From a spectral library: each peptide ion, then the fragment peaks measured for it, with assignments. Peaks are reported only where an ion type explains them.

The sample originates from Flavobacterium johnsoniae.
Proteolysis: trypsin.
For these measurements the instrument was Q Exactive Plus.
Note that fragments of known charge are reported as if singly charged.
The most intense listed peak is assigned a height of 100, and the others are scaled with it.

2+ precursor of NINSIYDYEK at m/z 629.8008
87.06 3 = a1
88.04 11 = immonium D
129.10 10 = y1-H2O
130.09 4 = y1-NH3
136.08 14 = immonium Y
147.11 7 = y1
200.14 100 = a2
211.11 8 = b2-NH3
228.13 20 = b2
297.15 5 = INS-H2O internal
315.17 6 = INS internal
439.22 13 = y3
554.24 9 = y4
717.31 27 = y5
917.41 8 = y7
1014.44 8 = y8-NH3
1031.47 49 = y8
Match probability: 99%

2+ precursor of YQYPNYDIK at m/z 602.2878
84.04 7 = immonium Q-NH3
84.08 19 = immonium K-NH3
86.10 53 = immonium L/I
129.10 12 = y1-H2O
130.09 5 = y1-NH3
136.08 100 = immonium Y
147.11 12 = y1
212.10 8 = PN internal
260.20 17 = y2
275.10 9 = b2-NH3
292.13 37 = b2
490.19 28 = PNYD internal
652.33 10 = y5
749.38 47 = y6
912.44 30 = y7
Match probability: 99%

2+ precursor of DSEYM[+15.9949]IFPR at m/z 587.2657
84.04 20 = immonium E-H2O
86.10 100 = immonium L/I
88.04 6 = a1
102.06 20 = immonium E
120.08 54 = immonium F
136.08 49 = immonium Y
175.07 9 = a2
175.12 21 = y1
185.06 18 = b2-H2O
203.07 8 = b2
272.17 32 = y2
314.10 18 = b3-H2O
419.24 24 = y3
532.32 19 = y4
615.37 17 = y5-CH4SO
679.36 15 = y5
778.42 23 = y6-CH4SO
842.42 15 = y6
Match probability: 99%